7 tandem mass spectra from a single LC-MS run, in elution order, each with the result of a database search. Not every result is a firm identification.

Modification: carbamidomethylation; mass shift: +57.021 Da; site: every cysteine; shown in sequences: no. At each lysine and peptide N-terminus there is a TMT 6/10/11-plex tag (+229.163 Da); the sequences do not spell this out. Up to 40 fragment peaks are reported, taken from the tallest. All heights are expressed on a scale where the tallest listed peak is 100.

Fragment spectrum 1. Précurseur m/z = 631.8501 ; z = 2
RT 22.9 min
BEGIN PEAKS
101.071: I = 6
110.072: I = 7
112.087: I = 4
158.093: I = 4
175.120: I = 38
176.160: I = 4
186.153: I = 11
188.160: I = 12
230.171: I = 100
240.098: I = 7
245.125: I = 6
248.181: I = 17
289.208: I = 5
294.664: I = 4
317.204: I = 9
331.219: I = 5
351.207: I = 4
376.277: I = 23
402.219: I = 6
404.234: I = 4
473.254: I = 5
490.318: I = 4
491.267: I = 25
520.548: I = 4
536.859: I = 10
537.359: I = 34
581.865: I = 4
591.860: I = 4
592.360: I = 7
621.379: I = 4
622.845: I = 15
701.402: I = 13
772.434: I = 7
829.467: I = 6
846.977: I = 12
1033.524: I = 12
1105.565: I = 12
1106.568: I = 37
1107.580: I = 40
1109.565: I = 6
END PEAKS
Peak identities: imm. Q 101.07; imm. R-NH3 112.09; y1-NH3 158.09; y1 175.12; whole tag 230.17; y2-NH3 245.13; a1 289.21; b1 317.20; b2 404.23; b3-H2O 473.25; b3 491.27; p-H2O²⁺ 622.85; b5 701.40; y7 772.43; b6 829.47
Peptide: SSSPLQATSR (0.85) / another sequence or form (0.15)
Formula: C49[13C]4H92N15[15N]O19 | Monoisotopic mass: 1261.6829 Da | Error: +2.2 ppm | Backbone bonds with an ion: 6 of 9 | Observed mass: 1261.686 Da

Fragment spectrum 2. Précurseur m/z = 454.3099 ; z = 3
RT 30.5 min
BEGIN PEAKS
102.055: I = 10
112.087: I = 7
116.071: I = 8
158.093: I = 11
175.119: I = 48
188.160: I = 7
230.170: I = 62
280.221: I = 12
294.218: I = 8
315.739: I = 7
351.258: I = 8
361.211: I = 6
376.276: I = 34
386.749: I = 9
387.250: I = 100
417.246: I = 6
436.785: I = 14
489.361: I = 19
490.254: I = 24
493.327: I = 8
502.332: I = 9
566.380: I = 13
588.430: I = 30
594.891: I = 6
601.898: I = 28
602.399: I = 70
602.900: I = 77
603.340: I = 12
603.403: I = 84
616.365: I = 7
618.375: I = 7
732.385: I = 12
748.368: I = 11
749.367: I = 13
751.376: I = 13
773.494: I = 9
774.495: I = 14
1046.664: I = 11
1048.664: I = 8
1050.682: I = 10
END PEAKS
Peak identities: no ion series assigned
Peptide: unidentified
Observed mass: 1359.908 Da

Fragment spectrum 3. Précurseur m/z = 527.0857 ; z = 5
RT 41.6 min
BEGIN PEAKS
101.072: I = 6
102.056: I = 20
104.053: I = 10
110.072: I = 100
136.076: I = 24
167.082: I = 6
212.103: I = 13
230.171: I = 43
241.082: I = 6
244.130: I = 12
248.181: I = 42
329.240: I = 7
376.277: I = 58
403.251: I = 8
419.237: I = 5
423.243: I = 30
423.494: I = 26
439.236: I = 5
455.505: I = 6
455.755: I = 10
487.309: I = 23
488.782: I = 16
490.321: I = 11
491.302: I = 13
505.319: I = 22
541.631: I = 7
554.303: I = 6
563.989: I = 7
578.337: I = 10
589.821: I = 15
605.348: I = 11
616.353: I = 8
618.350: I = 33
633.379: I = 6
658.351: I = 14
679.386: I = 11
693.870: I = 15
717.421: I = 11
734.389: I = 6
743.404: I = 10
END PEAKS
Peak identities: no ion series assigned
Peptide: no confident match
Observed mass: 2630.392 Da

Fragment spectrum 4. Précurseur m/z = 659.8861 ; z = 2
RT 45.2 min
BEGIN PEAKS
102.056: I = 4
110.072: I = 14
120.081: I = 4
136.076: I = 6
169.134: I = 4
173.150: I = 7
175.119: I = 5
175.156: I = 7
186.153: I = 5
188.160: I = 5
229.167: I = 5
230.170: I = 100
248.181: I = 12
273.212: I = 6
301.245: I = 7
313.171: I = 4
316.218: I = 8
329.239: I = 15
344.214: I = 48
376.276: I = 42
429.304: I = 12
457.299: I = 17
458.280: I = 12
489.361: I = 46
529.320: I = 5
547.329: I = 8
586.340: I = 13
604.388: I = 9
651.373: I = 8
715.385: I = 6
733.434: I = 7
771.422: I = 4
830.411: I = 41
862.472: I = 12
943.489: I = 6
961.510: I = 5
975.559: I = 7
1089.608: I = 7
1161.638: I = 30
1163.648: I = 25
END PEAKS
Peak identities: imm. E 102.06; whole tag 230.17; a1 316.22; b1 344.21; y1 376.28; a2 429.30; b2 457.30; y2 489.36; b3 586.34; y3 604.39; p-NH3²⁺ 651.37; b4 715.39; y4 733.43; b5 830.41; y5 862.47; b6 943.49; y6 975.56
Peptide: NIEEDIK (0.35) / NLEEDLK (0.35) / VQEEDLK (0.20)
Observed mass: 1317.758 Da

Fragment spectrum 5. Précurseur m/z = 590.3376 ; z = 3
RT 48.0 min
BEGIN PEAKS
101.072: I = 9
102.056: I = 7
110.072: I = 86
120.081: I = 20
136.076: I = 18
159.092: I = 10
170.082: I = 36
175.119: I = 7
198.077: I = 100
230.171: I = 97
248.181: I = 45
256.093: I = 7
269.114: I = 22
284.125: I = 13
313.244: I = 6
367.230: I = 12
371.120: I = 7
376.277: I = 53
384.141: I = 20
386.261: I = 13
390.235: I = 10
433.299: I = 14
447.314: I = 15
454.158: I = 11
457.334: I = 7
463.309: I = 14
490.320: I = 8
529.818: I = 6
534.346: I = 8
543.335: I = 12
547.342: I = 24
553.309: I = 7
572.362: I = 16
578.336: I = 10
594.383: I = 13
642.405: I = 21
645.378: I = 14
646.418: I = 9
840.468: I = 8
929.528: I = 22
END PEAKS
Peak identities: no ion series assigned
Peptide: unassigned
Observed mass: 1767.991 Da

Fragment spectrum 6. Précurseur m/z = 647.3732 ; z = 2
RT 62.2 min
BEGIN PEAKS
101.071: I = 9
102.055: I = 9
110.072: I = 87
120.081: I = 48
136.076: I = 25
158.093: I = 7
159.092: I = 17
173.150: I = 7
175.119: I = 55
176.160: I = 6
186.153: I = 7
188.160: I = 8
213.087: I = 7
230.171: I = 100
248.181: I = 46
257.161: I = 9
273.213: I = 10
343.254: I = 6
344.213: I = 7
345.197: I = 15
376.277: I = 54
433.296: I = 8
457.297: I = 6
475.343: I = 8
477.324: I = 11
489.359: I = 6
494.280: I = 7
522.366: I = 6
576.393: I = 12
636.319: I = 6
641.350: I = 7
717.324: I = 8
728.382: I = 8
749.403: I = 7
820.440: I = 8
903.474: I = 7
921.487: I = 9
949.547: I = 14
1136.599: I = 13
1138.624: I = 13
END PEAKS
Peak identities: imm. F 120.08; y1-NH3 158.09; y1 175.12; whole tag 230.17; y2-NH3 257.16; b1 345.20; b4 636.32; b5 749.40; b6 820.44; b7-H2O 903.47; b7 921.49; y9 949.55
Peptide: DGFSLATVVR (0.90)
Formula: C55[13C]4H97N14[15N]O17 | Monoisotopic mass: 1292.7291 Da | Error: +2.1 ppm | Backbone bonds with an ion: 6 of 9 | Observed mass: 1292.732 Da

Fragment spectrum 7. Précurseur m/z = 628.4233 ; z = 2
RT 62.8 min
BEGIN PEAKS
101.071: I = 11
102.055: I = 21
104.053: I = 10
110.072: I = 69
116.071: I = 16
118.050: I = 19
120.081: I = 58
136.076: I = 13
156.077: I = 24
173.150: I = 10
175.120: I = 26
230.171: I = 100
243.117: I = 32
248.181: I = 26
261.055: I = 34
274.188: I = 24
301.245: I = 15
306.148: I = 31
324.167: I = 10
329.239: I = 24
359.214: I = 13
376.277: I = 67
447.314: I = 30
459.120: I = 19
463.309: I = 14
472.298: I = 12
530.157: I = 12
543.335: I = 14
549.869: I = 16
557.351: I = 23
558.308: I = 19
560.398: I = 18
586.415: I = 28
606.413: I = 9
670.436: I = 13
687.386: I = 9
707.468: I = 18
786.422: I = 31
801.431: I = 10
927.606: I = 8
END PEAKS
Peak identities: imm. E 102.06; whole tag 230.17; a1 301.25; b1 329.24; y1 376.28; b3 557.35; y3 586.42; b4 670.44; y6 927.61
Peptide: VVELPLK (0.45) / another sequence or form (0.55)
Observed mass: 1254.832 Da

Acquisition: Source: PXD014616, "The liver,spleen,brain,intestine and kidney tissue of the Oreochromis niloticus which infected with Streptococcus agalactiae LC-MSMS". The material is from Oreochromis niloticus niloticus. The sample: fraction: 5. The proteins had been digested by trypsin. For these measurements the instrument was Q Exactive and fragmentation was done by HCD.